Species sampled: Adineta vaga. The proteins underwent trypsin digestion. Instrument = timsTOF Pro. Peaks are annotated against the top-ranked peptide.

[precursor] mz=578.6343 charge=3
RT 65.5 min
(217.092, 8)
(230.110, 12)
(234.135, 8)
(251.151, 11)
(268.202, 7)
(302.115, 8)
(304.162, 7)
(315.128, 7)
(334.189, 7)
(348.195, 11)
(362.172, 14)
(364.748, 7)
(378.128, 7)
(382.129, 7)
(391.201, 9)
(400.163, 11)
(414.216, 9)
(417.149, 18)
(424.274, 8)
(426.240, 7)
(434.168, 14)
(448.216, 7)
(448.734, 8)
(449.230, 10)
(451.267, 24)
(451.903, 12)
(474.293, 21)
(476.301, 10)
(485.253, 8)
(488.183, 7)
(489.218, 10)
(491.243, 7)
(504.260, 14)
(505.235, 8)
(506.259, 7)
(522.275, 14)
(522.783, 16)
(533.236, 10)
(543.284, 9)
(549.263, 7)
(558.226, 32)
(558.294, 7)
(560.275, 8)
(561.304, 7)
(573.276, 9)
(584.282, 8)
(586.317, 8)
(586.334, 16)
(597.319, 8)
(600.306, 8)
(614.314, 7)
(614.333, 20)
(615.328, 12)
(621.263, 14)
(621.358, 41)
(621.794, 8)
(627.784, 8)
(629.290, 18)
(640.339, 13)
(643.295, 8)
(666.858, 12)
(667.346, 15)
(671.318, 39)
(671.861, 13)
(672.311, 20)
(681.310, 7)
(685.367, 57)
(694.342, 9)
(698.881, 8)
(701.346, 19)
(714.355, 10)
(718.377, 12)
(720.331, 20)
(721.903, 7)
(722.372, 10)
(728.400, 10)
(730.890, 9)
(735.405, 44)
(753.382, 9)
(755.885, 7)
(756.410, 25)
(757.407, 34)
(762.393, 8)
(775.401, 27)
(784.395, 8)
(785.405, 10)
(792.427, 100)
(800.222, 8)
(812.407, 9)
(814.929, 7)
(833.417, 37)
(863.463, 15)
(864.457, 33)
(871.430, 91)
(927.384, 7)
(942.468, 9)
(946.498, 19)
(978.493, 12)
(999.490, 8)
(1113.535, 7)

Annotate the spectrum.
474.293 (y4), 621.358 (y5 +F), 735.405 (y6 +N), 792.427 (y7 +G), 863.463 (y8 +A), 978.493 (y9 +D), 451.267 (b4), 614.333 (b5 +Y), 685.367 (b6 +A), 756.410 (b7 +A), 871.430 (b8 +D), 942.468 (b9 +A), 999.490 (b10 +G), 1113.535 (b11 +N), 718.377 (y6-NH3), 775.401 (y7-NH3), 814.929 (y15-H2O^2), 491.243 (b10-H2O^2), 621.794 (b12-H2O^2), 586.334 (a5), 315.128 (internal-ADAG), 362.172 (internal-FDV), 414.216 (internal-LHY), 434.168 (internal-GNFD), 485.253 (internal-LHYA)

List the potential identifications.
SLLHYAADAGNFDVLK (confidence 99%)